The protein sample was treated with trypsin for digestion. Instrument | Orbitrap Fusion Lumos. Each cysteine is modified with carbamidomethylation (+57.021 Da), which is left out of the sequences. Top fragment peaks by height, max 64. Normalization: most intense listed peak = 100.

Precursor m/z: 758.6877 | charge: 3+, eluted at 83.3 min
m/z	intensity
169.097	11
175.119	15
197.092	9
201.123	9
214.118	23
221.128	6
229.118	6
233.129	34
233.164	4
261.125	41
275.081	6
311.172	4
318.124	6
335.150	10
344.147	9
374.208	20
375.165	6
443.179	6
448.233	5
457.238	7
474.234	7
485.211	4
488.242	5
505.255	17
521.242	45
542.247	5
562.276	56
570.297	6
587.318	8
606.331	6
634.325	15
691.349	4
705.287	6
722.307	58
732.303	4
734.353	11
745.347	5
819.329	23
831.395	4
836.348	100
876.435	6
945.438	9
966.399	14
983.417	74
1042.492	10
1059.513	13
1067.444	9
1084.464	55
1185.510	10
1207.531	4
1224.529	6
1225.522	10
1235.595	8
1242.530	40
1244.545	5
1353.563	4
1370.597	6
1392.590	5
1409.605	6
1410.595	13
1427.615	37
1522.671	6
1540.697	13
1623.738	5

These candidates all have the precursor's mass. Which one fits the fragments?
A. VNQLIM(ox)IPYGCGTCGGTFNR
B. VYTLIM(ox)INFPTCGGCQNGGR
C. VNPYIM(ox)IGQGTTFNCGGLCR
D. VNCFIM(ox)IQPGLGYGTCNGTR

C fits best. Ion matches (b and y): 4 for A, 1 for B, 19 for C and 2 for D.

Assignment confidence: 0.99
Assigned peaks:
y1 175.12
b2-NH3 197.09
b2 214.12
int(PY-CO) 233.13
int(PY) 261.13
int(NC) 275.08
b3 311.17
y2-NH3 318.12
y2 335.15
int(PYI) 374.21
int(NPY) 375.17
y3 448.23
b4 474.23
y4 505.26
int(PYIM(ox)) 521.24
y5 562.28
b5-NH3 570.30
b5 587.32
int(PYIM(ox)I) 634.33
int(PYIM(ox)IG) 691.35
y6-NH3 705.29
y6 722.31
b6 734.35
y7-NH3 819.33
y7 836.35
y8-NH3 966.40
y8 983.42
y9-NH3 1067.44
y9 1084.46
y10 1185.51
y11-H2O 1224.53
y11 1242.53
y12-NH3 1353.56
y12 1370.60
y13-H2O 1409.61
y13-NH3 1410.60
y13 1427.62
y14 1540.70
y15-CH4SO 1623.74